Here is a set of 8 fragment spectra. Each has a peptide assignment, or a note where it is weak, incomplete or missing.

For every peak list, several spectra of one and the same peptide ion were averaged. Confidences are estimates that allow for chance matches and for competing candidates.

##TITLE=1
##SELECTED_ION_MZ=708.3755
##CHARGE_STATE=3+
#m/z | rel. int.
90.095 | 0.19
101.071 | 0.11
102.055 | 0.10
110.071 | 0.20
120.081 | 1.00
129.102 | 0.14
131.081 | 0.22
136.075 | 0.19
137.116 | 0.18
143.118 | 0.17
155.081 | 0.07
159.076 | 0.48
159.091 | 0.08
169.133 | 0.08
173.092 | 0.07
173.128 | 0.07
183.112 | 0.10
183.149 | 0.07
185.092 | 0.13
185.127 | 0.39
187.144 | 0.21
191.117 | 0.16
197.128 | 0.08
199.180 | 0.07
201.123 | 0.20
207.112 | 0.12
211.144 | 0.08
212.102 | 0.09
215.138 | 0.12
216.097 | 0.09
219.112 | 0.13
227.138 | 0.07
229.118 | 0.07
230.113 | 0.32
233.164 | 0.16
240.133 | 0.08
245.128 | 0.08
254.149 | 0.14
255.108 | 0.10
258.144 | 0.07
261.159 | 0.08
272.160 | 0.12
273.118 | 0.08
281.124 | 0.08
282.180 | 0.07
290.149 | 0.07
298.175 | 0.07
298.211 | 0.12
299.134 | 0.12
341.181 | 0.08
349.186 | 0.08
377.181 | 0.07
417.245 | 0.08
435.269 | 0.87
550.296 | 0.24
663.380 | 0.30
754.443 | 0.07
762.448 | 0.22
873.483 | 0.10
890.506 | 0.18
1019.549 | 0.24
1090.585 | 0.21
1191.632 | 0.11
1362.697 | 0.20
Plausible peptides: {"TGISAAFLGNTAEQVIDHLR[Label:13C(6)15N(4)]": "99%"}
Calculated monoisotopic mass: 2122.1046 Da; Bond coverage: 13 of 19
Annotated peaks:
101.07,imm Q
102.06,imm E
110.07,imm H
120.08,imm F
131.08,a(2)
155.08,internal-TA-H2O
159.08,b(2)
173.09,internal-TA
173.13,internal-IS-CO
183.11,internal-IS-H2O
185.13,y(1)
191.12,internal-AF-CO
201.12,internal-IS
212.10,internal-SAA-H2O
216.10,internal-NT
219.11,internal-AF
229.12,internal-ID
230.11,internal-SAA
233.16,internal-FL-CO
240.13,internal-GIS-H2O
254.15,b(3)-H2O
255.11,internal-GNT-H2O
258.14,internal-GIS
261.16,internal-FL
272.16,b(3)
273.12,internal-GNT
290.15,internal-AAF
298.21,y(2)
341.18,b(4)-H2O
377.18,internal-SAAF
435.27,y(3)
550.30,y(4)
663.38,y(5)
762.45,y(6)
873.48,y(7)-NH3
890.51,y(7)
1019.55,y(8)
1090.59,y(9)
1191.63,y(10)
1362.70,y(12)

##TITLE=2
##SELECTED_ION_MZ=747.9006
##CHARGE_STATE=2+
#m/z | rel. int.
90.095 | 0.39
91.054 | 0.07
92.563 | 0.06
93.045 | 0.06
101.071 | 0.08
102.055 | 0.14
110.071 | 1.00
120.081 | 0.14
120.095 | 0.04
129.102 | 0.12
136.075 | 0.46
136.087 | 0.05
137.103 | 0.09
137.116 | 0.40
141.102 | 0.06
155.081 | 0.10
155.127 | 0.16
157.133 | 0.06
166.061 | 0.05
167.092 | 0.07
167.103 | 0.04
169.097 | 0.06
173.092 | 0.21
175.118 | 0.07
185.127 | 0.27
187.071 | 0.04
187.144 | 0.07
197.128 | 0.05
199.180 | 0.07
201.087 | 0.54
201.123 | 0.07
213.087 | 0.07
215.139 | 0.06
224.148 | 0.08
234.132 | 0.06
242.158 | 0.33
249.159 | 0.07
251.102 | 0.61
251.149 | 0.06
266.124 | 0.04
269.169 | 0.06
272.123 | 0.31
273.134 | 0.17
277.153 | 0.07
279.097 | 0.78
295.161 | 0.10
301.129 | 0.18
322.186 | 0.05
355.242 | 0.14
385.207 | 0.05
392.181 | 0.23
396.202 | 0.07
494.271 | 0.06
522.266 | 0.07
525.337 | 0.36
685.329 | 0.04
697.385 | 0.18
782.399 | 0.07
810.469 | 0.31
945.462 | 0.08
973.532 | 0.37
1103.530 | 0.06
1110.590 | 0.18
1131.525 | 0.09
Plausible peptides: {"AEAIHYIGDLVQR[Label:13C(6)15N(4)]": "99%"}
Calculated monoisotopic mass: 1493.7866 Da; Bond coverage: 8 of 12
Annotated peaks:
101.07,imm Q
102.06,imm E
110.07,imm H
136.08,imm Y
173.09,a(2)
185.13,y(1)
201.09,b(2)
249.16,internal-YI-CO
251.15,internal-IH
272.12,b(3)
273.13,internal-HY-CO
277.15,internal-YI
301.13,internal-HY
322.19,internal-AIH
385.21,b(4)
494.27,a(5)
522.27,b(5)
525.34,y(4)
685.33,b(6)
697.39,y(6)
810.47,y(7)
973.53,y(8)
1110.59,y(9)

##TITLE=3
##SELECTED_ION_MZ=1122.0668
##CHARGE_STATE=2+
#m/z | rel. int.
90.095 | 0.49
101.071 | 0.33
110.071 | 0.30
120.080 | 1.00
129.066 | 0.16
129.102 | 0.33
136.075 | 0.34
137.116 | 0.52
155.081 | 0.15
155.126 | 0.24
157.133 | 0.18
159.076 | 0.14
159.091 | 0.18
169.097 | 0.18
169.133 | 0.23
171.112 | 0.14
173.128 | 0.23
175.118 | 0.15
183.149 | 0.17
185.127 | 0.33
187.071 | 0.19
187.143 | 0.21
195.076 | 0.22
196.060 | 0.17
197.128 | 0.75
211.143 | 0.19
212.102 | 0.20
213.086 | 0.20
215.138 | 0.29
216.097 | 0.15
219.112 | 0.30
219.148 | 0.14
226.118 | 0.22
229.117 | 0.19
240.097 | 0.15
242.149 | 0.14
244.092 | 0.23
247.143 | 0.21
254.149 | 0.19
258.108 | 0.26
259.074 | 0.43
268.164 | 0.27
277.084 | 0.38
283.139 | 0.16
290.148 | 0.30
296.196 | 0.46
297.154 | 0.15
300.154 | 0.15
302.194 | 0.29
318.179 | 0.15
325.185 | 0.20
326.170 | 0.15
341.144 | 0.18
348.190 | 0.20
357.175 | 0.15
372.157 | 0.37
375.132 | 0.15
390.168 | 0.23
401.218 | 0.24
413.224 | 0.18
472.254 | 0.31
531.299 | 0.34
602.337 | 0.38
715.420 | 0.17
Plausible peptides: {"ITVF[Deamidated]AAASLTNAMQDIATQFK[Deamidated]": "60%"}
Annotated peaks:
101.07,imm Q
120.08,imm F
187.14,a(2)
197.13,b(2)-H2O
215.14,b(2)
296.20,b(3)-H2O

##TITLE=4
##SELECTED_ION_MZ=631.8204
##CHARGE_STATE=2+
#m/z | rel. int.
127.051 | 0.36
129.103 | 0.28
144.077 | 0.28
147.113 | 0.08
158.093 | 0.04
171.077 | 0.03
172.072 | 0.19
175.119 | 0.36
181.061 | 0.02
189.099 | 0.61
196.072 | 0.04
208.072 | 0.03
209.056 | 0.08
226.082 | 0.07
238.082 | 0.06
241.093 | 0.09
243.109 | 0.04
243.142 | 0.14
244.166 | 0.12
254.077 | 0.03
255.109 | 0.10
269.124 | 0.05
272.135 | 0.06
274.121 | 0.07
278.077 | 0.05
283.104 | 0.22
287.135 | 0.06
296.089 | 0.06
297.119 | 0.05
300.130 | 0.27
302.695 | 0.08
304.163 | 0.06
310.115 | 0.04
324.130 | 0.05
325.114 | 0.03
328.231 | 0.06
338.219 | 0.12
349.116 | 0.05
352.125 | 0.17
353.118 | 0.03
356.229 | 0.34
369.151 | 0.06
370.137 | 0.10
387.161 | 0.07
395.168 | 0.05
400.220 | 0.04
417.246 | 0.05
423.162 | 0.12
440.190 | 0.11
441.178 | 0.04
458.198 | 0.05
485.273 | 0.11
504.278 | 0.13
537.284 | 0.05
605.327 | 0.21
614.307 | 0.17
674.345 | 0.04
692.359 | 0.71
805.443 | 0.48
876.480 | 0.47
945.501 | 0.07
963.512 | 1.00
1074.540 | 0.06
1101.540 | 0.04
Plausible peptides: {"[Carbamidomethyl]-NQSALSTSIER": "99%"}
Calculated monoisotopic mass: 1261.6262 Da; Bond coverage: 10 of 10
Annotated peaks:
144.08,a(1)
158.09,y(1)-NH3
172.07,b(1)
175.12,y(1)
272.14,a(2)
283.10,b(2)-NH3
287.14,y(2)-NH3
300.13,b(2)
304.16,y(2)
369.15,b(3)-H2O
370.14,b(3)-NH3
387.16,b(3)
400.22,y(3)-NH3
417.25,y(3)
440.19,b(4)-H2O
441.18,b(4)-NH3
458.20,b(4)
504.28,y(4)
537.28,y(10)-H2O²⁺
605.33,y(5)
674.35,y(6)-H2O
692.36,y(6)
805.44,y(7)
876.48,y(8)
945.50,y(9)-H2O
963.51,y(9)
1074.54,y(10)-NH3

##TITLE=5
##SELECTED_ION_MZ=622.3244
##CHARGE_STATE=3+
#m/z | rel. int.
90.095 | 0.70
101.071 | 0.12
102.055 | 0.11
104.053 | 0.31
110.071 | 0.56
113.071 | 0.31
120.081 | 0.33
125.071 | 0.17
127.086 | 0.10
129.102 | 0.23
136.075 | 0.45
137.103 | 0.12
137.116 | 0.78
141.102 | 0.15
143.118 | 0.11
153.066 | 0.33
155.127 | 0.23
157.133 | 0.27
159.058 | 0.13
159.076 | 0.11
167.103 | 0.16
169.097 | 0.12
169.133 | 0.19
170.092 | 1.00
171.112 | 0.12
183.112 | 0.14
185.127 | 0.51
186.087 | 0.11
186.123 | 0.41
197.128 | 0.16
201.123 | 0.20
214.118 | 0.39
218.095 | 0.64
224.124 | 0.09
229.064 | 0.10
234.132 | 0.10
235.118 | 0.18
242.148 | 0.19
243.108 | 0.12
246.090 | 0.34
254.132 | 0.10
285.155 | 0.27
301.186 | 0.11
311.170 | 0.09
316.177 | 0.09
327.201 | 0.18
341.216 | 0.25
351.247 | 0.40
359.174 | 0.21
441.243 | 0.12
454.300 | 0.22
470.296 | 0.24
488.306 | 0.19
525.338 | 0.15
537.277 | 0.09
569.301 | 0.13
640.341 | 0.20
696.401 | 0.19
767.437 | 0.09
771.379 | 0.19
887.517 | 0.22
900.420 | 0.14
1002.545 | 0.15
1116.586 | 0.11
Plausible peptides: {"NMINVALNN[Deamidated]GTLQHPVK[Deamidated]": "30%", "NMINVALN[Deamidated]NGTLQHPVK[Deamidated]": "10%", "NMINVALNNGTLQ[Deamidated]HPVK[Deamidated]": "10%", "NMIN[Deamidated]VALNNGTLQHPVK[Deamidated]": "5%"}
Annotated peaks under the best match:
101.07,imm Q
104.05,imm M
110.07,imm H
218.10,a(2)
229.06,b(2)-NH3
246.09,b(2)
327.20,y(3)-NH3
359.17,b(3)

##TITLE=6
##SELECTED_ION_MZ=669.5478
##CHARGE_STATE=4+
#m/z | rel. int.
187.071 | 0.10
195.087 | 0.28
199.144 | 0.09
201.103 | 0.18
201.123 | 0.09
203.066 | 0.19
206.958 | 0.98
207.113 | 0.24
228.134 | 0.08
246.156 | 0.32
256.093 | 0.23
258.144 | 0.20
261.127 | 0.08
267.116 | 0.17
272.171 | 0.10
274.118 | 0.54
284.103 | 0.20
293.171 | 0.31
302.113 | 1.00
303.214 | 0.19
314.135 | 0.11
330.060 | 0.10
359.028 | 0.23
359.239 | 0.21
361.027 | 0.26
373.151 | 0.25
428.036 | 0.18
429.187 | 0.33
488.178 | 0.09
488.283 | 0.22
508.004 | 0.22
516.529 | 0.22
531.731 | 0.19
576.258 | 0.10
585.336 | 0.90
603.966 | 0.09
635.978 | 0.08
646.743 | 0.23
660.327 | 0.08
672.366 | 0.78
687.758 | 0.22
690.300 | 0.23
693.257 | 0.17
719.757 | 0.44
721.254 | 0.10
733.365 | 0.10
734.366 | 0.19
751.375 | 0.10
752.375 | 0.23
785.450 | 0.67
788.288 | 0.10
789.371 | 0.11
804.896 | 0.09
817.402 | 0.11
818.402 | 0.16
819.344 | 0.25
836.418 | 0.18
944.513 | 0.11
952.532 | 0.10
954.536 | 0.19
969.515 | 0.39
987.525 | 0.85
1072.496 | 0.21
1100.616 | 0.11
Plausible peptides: {"SDEDHHHGDFNM[Oxidation]HLW[Oxidation]LSPEIAR": "95%"}
Calculated monoisotopic mass: 2674.1619 Da; Bond coverage: 11 of 21
Annotated peaks:
203.07,b(2)
246.16,y(2)
293.17,y(5)²⁺
314.14,internal-SPE
359.24,y(3)
488.28,y(4)
585.34,y(5)
672.37,y(6)
693.26,a(6)
719.76,b(12)²⁺
721.25,b(6)
785.45,y(7)
788.29,b(13)²⁺
969.52,y(8)-H2O
987.53,y(8)
1100.62,y(9)

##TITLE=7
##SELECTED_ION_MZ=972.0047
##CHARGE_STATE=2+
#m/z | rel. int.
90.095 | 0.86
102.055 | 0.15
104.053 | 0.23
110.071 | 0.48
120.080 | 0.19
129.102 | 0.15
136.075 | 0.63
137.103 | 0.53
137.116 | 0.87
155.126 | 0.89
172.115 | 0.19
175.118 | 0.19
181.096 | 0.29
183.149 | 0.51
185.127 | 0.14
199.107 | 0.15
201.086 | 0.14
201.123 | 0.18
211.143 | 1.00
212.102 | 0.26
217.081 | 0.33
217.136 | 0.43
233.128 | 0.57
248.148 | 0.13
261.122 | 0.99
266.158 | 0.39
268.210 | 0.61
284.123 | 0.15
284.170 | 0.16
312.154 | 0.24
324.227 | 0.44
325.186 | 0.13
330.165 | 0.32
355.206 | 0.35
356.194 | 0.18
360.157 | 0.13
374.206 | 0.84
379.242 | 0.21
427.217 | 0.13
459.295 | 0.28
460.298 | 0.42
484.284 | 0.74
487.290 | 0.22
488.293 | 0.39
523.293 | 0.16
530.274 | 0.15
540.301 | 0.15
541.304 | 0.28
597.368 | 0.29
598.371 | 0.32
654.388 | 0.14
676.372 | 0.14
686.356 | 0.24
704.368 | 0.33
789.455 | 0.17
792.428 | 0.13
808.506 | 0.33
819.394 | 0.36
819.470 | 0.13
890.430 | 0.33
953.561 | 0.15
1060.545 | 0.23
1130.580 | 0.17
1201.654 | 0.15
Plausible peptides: {"MLDPNLLR[Label:13C(6)15N(4)]NEPDAVAEK[Label:13C(6)15N(2)]": "90%"}
Calculated monoisotopic mass: 1941.9949 Da; Bond coverage: 4 of 16
Annotated peaks:
102.06,imm E
104.05,imm M
137.12,y(1)-H2O
155.13,y(1)
217.14,a(2)
266.16,y(2)-H2O
284.17,y(2)
355.21,y(3)
360.16,b(3)
792.43,y(14)²⁺
1060.55,b(9)-NH3

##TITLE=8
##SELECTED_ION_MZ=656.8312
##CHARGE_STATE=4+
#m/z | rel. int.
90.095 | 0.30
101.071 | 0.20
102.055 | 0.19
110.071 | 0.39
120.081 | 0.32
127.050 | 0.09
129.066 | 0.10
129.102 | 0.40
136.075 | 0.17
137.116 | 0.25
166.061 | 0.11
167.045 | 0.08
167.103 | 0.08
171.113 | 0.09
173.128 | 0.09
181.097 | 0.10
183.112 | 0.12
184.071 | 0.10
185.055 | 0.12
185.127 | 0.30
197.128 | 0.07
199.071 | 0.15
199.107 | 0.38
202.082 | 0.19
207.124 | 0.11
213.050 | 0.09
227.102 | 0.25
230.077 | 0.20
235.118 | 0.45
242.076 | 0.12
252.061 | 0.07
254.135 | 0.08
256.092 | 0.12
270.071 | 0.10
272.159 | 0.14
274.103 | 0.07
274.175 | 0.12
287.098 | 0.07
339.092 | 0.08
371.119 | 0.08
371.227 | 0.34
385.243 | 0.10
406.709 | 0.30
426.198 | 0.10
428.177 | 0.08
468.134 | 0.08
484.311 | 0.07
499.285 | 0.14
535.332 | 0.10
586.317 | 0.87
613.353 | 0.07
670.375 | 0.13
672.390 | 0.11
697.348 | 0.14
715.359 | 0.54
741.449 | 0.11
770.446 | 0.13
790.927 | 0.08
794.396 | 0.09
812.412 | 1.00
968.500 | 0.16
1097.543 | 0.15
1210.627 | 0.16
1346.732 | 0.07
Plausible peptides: {"NNGSEVQSLDPHK[Label:13C(6)15N(2)]IEGVPESNISR[Label:13C(6)15N(4)]": "99%"}
Calculated monoisotopic mass: 2623.2957 Da; Bond coverage: 12 of 23
Annotated peaks:
101.07,imm Q
102.06,imm E
110.07,imm H
185.13,y(1)
256.09,internal-GSE-H2O
272.16,y(2)
274.10,internal-GSE
371.23,internal-PHK[Label:13C(6)15N(2)]
385.24,y(3)
406.71,y(7)²⁺
428.18,internal-PESN
484.31,internal-PHK[Label:13C(6)15N(2)]I
499.29,y(4)
586.32,y(5)
613.35,internal-PHK[Label:13C(6)15N(2)]IE
670.38,internal-PHK[Label:13C(6)15N(2)]IEG
697.35,y(6)-H2O
715.36,y(6)
790.93,y(14)²⁺
794.40,y(7)-H2O
812.41,y(7)
968.50,y(9)
1097.54,y(10)
1210.63,y(11)
1346.73,y(12)

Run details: In terms of species, the sample is from Escherichia coli. MS/MS fragmentation: HCD.